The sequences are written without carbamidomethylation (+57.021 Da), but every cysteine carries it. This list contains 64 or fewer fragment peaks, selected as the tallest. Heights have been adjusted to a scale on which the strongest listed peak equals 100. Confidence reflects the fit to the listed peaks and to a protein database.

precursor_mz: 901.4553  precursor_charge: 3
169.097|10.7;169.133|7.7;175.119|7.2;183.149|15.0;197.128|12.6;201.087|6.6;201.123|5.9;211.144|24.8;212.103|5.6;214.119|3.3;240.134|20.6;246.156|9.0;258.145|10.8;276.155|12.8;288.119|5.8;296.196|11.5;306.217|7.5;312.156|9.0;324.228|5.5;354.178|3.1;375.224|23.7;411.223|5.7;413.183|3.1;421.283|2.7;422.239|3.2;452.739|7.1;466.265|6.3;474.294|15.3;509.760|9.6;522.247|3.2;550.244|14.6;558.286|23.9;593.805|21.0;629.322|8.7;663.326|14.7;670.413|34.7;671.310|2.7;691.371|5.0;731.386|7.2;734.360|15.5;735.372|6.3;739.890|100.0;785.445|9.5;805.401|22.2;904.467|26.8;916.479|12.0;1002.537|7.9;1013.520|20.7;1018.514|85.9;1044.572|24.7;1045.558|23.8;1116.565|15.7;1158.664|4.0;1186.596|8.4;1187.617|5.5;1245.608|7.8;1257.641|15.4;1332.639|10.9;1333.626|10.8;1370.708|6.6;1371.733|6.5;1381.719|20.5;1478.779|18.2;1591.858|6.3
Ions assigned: 276.155 = y2; 375.224 = y3; 474.294 = y4; 670.413 = y6; 785.445 = y7; 916.479 = y8; 1116.565 = y10; 1245.608 = y11; 1332.639 = y12; 413.183 = b4; 550.244 = b5; 663.326 = b6; 734.360 = b7; 805.401 = b8; 904.467 = b9; 452.739 = b9 2+; 1018.514 = b10; 509.760 = b10 2+; 558.286 = b11 2+; 1186.596 = b12; 593.805 = b12 2+; 1257.641 = b13; 629.322 = b13 2+; 1370.708 = b14; 258.145 = y2-H2O; 522.247 = a5; 169.097 = internal-PA; 169.133 = internal-PV-CO; 197.128 = internal-PV; 201.087 = internal-EA; 201.123 = internal-LS; 212.103 = internal-NP; 214.119 = internal-VN; 240.134 = internal-PAA; 288.119 = internal-SEA; 296.196 = internal-PVV; 312.156 = internal-DPV; 354.178 = internal-NPAA; 411.223 = internal-DPVV
Ranking:
- [Gln->pyro-Glu]-QVAMHIAAVNPAALSEAEMDPVVVEK [99%]
Intensity explained: 61%; Cleavages seen: 19 of 25; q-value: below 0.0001; Protein match: Elongation factor Ts (tsf, Q5LRZ5); Protein positions: 177-202; Organism: Ruegeria pomeroyi; Observed mass: 2701.344 Da; Stretches of unproven order: Q1-M4, A17-E18, P21-V22, E25-K26
Apparently also in the isolation window: LPLPPGTLPGLWNAEAR (2+, m/z 901.50): 175.119 = y1; 211.144 = b2; 246.156 = y2; 324.228 = b3; 421.283 = b4; 1013.520 = y9; 1381.719 = y13; 1478.779 = y14; 1591.858 = y15

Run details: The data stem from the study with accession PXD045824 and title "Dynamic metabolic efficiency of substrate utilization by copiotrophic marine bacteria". The study covers Alteromonas macleodii and Ruegeria pomeroyi DSS-3. Sample details: strain: DSS-3; material: cells; medium: acetate. Protein cleavage by trypsin. Tandem mass spectra were obtained on Orbitrap Fusion.